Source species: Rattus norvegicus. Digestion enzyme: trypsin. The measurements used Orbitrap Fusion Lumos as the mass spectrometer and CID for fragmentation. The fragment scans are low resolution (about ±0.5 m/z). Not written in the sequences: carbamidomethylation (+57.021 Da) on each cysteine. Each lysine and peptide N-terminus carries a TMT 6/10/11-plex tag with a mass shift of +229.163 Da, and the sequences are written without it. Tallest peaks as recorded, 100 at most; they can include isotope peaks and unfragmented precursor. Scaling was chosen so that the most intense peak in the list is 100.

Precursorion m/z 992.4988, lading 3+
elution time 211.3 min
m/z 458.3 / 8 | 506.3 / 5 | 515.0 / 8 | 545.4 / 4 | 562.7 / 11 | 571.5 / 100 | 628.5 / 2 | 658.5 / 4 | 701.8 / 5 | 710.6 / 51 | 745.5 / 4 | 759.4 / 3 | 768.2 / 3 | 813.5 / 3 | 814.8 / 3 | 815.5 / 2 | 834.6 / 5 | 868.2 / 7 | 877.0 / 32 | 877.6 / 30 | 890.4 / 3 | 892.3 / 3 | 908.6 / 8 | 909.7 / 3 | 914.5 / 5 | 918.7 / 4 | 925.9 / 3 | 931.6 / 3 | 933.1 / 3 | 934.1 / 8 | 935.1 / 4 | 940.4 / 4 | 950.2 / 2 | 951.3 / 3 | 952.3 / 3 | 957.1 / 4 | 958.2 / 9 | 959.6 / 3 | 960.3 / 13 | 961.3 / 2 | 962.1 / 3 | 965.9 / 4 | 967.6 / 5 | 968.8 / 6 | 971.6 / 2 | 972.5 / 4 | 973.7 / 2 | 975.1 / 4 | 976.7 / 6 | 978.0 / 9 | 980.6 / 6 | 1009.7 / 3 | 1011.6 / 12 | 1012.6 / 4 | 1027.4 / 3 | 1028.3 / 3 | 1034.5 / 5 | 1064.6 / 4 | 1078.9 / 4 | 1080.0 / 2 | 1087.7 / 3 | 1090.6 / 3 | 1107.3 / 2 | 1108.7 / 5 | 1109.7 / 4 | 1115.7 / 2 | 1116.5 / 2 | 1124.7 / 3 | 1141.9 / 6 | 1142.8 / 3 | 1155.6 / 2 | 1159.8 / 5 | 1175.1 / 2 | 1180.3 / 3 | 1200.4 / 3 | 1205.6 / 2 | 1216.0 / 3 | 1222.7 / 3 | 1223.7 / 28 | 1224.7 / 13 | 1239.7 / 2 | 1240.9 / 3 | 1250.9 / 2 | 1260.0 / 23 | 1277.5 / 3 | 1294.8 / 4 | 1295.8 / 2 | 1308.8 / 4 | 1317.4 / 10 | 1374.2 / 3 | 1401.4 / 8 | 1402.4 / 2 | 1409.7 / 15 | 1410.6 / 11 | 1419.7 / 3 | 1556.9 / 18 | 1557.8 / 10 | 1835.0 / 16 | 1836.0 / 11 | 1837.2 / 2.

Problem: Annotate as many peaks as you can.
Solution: 458.3 = b2, 545.4 = b3, 571.5 = y10^2, 628.5 = y5-17, 658.5 = b4, 710.6 = y12^2, 745.5 = b5, 877.0 = y15^2, 908.6 = b6, 909.7 = b6 isotope, 931.6 = y8, 1009.7 = b7, 1011.6 = y9-17, 1012.6 = y9-17 isotope, 1090.6 = b8-18, 1108.7 = b8, 1109.7 = b8 isotope, 1159.8 = y20^2, 1222.7 = b20^2, 1223.7 = b9, 1224.7 = b9 isotope, 1260.0 = y22^2, 1294.8 = b10, 1295.8 = b10 isotope, 1317.4 = y23^2, 1401.4 = b23^2, 1556.9 = b12, 1557.8 = b12 isotope, 1835.0 = b14, 1836.0 = b14 isotope

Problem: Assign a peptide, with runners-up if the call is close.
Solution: IDSLSYTVDAFDYDLPTGQISNRR, 0.99

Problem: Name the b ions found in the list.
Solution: b2, b3, b4, b5, b6, b7, b8, b9, b10, b12, b14, b20 and b23.

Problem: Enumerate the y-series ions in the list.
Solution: y8, y10, y12, y15, y20, y22 and y23.

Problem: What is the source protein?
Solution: Regucalcin (Rgn, Q03336), residues 168 to 191.